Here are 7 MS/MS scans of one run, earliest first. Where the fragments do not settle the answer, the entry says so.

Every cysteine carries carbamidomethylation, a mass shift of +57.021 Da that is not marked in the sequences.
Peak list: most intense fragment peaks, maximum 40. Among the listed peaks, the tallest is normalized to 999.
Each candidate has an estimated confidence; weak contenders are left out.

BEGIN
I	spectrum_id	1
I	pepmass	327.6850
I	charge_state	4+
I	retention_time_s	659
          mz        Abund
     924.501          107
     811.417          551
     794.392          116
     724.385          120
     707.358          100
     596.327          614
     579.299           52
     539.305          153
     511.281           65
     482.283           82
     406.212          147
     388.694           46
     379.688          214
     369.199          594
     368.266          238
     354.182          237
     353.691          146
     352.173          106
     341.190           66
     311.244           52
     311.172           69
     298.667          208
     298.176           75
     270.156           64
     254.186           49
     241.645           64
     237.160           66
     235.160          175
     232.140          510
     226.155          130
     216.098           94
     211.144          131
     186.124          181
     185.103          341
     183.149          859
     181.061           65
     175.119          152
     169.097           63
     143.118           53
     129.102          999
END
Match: TGKPISQGGIHGR [0.99]
Mods: none; Mass error: +0.2 ppm; Cleavages seen: 10 of 12; Order not shown by the fragments: T1-K3
Fragment matches: 175.119 [y1], 232.140 [y2], 369.199 [y3], 185.103 [y3(2+)], 482.283 [y4], 241.645 [y4(2+)], 539.305 [y5], 270.156 [y5(2+)], 596.327 [y6], 298.667 [y6(2+)], 724.385 [y7], 811.417 [y8], 406.212 [y8(2+)], 924.501 [y9], 511.281 [y10(2+)], 341.190 [y10(3+)], 352.173 [y3-NH3], 579.299 [y6-NH3], 707.358 [y7-NH3], 354.182 [y7-NH3(2+)], 794.392 [y8-NH3], 183.149 [int. PI-CO], 186.124 [int. GK], 211.144 [int. PI], 216.098 [int. SQ], 226.155 [int. KP], 298.176 [int. PIS]

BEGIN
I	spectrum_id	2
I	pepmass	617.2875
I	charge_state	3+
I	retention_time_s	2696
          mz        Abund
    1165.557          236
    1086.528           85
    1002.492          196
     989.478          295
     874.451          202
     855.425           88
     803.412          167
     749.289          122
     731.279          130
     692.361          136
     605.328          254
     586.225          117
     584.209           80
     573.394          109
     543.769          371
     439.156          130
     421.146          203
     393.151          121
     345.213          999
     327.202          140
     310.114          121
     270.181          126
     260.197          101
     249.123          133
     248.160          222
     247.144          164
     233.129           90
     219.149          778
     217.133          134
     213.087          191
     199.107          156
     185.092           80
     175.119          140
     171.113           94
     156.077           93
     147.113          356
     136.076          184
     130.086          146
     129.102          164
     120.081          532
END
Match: VFEGN[Deamidated]HYFYSPYPTK [0.95]
Mods: deamidation on N5; Mass error: +2.6 ppm; Cleavages seen: 9 of 14; Order not shown by the fragments: V1-F2, E3-H6, P11-Y12
Fragment matches: 147.113 [y1], 248.160 [y2], 345.213 [y3], 605.328 [y5], 692.361 [y6], 855.425 [y7], 1002.492 [y8], 1165.557 [y9], 247.144 [b2], 129.102 [y1-H2O], 130.086 [y1-NH3], 327.202 [y3-H2O], 219.149 [a2], 171.113 [int. PT-CO], 185.092 [int. SP], 199.107 [int. PT], 310.114 [int. GN[Deamidated]H], 439.156 [int. EGN[Deamidated]H], 120.081 [immonium F], 136.076 [immonium Y]

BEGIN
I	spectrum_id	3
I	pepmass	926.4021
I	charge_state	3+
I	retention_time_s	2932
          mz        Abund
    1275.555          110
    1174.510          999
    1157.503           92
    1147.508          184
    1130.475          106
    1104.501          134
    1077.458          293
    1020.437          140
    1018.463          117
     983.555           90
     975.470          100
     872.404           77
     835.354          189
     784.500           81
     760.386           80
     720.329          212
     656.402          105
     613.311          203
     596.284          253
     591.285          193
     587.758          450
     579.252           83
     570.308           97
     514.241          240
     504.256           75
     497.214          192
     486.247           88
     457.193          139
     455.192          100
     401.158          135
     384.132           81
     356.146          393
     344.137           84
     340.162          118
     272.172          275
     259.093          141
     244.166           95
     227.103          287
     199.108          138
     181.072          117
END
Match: [Carbamyl]-HYGLVFEEEPEETPGGQDESSNQR [0.99]
Mods: carbamylation on the N-terminus; Mass error: -0.1 ppm; Cleavages seen: 16 of 23; Order not shown by the fragments: P10-E12, G16-Q17, S21-R24
Fragment matches: 504.256 [y4], 591.285 [y5], 720.329 [y6], 835.354 [y7], 1020.437 [y9], 1077.458 [y10], 1174.510 [y11], 587.758 [y11(2+)], 1275.555 [y12], 181.072 [b1], 344.137 [b2], 401.158 [b3], 514.241 [b4], 613.311 [b5], 760.386 [b6], 1018.463 [b8], 1147.508 [b9], 486.247 [y4-H2O], 579.252 [y11-NH3(2+)], 199.108 [int. TP], 227.103 [int. EP], 259.093 [int. EE], 340.162 [int. PGGQ], 356.146 [int. EEP], 455.192 [int. PGGQD], 457.193 [int. PEET]

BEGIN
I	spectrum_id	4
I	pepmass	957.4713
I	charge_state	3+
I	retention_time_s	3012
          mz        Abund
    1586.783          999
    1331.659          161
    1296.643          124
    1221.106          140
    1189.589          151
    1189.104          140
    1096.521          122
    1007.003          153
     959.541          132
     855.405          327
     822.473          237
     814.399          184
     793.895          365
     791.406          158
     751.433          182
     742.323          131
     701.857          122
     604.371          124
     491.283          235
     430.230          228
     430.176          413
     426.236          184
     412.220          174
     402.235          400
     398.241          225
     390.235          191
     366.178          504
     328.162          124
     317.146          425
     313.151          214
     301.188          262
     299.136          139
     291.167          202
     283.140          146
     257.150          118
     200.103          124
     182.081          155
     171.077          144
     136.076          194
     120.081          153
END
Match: TSAGLPGAGM[Oxidation]PSAGIPSAGGEEHAFLTVGSK [0.90]
Mods: oxidation on M10; Mass error: +0.2 ppm; Cleavages seen: 12 of 30; Order not shown by the fragments: T1-G4, P6-I15, P16-S17, G19-E22, G29-K31
Fragment matches: 291.167 [y3], 390.235 [y4], 491.283 [y5], 604.371 [y6], 751.433 [y7], 822.473 [y8], 959.541 [y9], 1331.659 [y13], 701.857 [y14(2+)], 1586.783 [y16], 793.895 [y16(2+)], 317.146 [b4], 430.230 [b5], 171.077 [b2-H2O], 299.136 [b4-H2O], 412.220 [b5-H2O], 1096.521 [b13-H2O], 402.235 [a5], 283.140 [int. PGAG], 313.151 [int. PSAG], 426.236 [int. PSAGI], 430.176 [int. PGAGM[Oxidation]], 120.081 [immonium F]

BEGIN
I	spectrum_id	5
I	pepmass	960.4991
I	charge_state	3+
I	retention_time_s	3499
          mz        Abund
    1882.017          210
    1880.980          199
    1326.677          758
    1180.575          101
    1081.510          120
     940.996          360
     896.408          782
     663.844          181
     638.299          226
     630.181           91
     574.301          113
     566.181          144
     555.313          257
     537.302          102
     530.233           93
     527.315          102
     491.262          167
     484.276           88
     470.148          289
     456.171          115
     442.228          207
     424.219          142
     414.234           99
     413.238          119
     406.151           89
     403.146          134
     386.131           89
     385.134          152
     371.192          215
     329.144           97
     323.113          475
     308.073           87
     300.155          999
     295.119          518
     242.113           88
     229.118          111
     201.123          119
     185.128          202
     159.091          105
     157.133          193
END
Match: AIDLAGDETIPGSSLLPGHVQAYQEAVK [0.60]
Fragment matches: 1326.677 [y12], 663.844 [y12(2+)], 1880.980 [y18], 940.996 [y18(2+)], 185.128 [b2], 300.155 [b3], 413.238 [b4], 484.276 [b5], 157.133 [a2], 242.113 [int. PGS], 329.144 [int. QEA], 403.146 [int. GDET], 442.228 [int. PGSSL], 555.313 [int. PGSSLL]

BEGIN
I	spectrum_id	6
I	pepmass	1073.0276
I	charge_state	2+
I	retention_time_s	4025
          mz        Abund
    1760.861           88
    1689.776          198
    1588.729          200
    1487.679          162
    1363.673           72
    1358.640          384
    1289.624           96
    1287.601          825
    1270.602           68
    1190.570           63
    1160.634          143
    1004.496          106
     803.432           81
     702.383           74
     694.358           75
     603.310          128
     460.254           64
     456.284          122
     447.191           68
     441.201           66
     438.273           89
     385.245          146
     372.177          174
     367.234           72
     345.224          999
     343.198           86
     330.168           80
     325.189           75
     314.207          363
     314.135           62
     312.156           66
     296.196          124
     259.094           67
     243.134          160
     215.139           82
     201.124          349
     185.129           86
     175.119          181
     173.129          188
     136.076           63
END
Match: SLLAATTEAPGEYFFSDGIR [0.99]
Mods: none; Mass error: -0.9 ppm; Cleavages seen: 12 of 19; Order not shown by the fragments: S1-L2, P10-F14, F15-S16, G18-I19
Fragment matches: 175.119 [y1], 345.224 [y3], 460.254 [y4], 694.358 [y6], 1287.601 [y11], 1358.640 [y12], 1487.679 [y13], 1588.729 [y14], 1689.776 [y15], 201.124 [b2], 314.207 [b3], 385.245 [b4], 456.284 [b5], 296.196 [b3-H2O], 367.234 [b4-H2O], 438.273 [b5-H2O], 173.129 [a2], 185.129 [int. LA], 447.191 [int. PGEY], 136.076 [immonium Y]

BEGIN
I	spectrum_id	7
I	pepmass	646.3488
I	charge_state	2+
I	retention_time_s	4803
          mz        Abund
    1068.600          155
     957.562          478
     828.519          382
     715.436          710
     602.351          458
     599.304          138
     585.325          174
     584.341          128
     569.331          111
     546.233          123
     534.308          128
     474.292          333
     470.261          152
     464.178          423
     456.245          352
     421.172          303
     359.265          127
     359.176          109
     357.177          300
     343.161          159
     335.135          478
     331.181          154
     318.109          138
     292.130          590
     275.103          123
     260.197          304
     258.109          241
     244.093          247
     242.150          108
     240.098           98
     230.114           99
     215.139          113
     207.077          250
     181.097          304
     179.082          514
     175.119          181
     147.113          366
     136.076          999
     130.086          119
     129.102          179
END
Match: [Carbamyl]-YQELIQDVLK [0.99]
Mods: carbamylation on the N-terminus; Mass error: +0.8 ppm; Cleavages seen: 9 of 9; Order not shown by the fragments: none
Fragment matches: 147.113 [y1], 260.197 [y2], 359.265 [y3], 474.292 [y4], 602.351 [y5], 715.436 [y6], 828.519 [y7], 957.562 [y8], 207.077 [b1], 335.135 [b2], 464.178 [b3], 129.102 [y1-H2O], 130.086 [y1-NH3], 584.341 [y5-H2O], 585.325 [y5-NH3], 1068.600 [y9-NH3], 534.308 [y9-H2O(2+)], 318.109 [b2-NH3], 179.082 [a1], 230.114 [int. QE-CO], 240.098 [int. QE-H2O], 242.150 [int. IQ], 244.093 [int. QD], 258.109 [int. QE], 343.161 [int. QDV], 357.177 [int. IQD], 456.245 [int. IQDV], 470.261 [int. LIQD], 136.076 [immonium Y]

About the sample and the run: The sample was obtained from Homo sapiens. Sample conditions: clinical group: histologically normal; time: adult; material: monocytes; extract: basic reversed-phase peptide fractionation; method: basic reversed-phase fractionation, LTQ Orbitrap Elite; fraction: 24. Peptides were fragmented with HCD.